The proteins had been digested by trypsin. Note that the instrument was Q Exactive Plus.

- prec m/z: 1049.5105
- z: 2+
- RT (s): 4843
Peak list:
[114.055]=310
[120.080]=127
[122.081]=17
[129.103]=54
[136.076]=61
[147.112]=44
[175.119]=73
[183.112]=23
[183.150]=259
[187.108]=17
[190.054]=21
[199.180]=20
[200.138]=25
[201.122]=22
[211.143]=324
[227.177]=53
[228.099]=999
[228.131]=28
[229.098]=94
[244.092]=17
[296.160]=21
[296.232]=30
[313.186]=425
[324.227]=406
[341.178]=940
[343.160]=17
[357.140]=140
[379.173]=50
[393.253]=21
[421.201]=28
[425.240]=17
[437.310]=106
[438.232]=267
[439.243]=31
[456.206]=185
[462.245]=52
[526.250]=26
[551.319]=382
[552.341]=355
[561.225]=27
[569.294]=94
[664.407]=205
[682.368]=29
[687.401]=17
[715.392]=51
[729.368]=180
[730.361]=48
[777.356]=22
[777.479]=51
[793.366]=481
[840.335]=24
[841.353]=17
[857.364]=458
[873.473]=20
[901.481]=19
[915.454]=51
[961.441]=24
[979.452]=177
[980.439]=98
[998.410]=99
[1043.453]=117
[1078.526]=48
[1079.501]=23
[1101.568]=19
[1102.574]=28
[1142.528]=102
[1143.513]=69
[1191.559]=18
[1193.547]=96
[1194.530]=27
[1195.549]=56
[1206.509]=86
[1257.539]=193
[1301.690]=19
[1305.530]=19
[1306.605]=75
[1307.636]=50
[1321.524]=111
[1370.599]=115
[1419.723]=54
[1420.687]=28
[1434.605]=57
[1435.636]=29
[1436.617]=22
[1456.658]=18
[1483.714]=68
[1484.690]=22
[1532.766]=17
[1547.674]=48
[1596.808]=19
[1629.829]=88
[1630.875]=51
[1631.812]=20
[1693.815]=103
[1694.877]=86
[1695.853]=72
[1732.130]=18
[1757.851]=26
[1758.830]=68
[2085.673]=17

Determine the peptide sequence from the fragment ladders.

The 2+ precursor at m/z 1049.5105 corresponds to a neutral mass of 2097.006 Da.

Reading the y ions from the C-terminus, with water plus a proton (19.018) as the start:
y1 175.119: +156.101 = R
y3 379.173: +204.054 = maybe G + M(+15.99); order not shown
y4 526.250: +147.077 = F
y ion 857.364: +331.114 = a stretch that the mass alone does not identify
y ion 1043.453: +186.089 = W
y ion 1206.509: +163.056 = Y
y ion 1321.524: +115.015 = D
y ion 1434.605: +113.081 = L/I
y ion 1547.674: +113.069 = L/I
Gap from the last y ion to MH+: 550.34 = a stretch that the mass alone does not identify

Start at 1.007 (a proton) and follow the b series from the N-terminus:
b1 114.055: +113.048 = A with the terminal +42.01
b2 228.099: +114.044 = N
b3 341.178: +113.079 = L/I
b4 438.232: +97.054 = P
b5 551.319: +113.087 = L/I
b6 664.407: +113.088 = L/I
b7 777.479: +113.072 = L/I

Together the steps give [Acetyl]-ANLPLLLDYW(331.114 Da)F(204.054 Da)R, with each open stretch written as its mass. Leu and Ile weigh the same, so both are written L.

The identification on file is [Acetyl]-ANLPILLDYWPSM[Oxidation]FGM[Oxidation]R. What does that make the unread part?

331.114: PSM[Oxidation], 331.120 by calculation
204.054: GM[Oxidation], 204.057 by calculation
Peptide mass: 2097.006 Da (calculated).

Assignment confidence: firm, 99%
Assigned peaks:
b1	114.055
imm F	120.080
imm Y	136.076
y1	175.119
internal LP-CO	183.150
internal IL-CO	199.180
internal LP	211.143
internal IL	227.177
b2	228.099
a3	313.186
internal LPI	324.227
b3	341.178
y3	379.173
b4-NH3	421.201
internal LPIL	437.310
b4	438.232
y4-CH4SO	462.245
y4	526.250
b5	551.319
internal PILLD	552.341
b6	664.407
b7	777.479
y7-CH4SO	793.366
y7-NH3	840.335
y7	857.364
y8	1043.453
y9	1206.509
y10-CH4SO	1257.539
y10	1321.524
y11	1434.605
y12	1547.674
y14	1757.851
b15-H2O	1758.830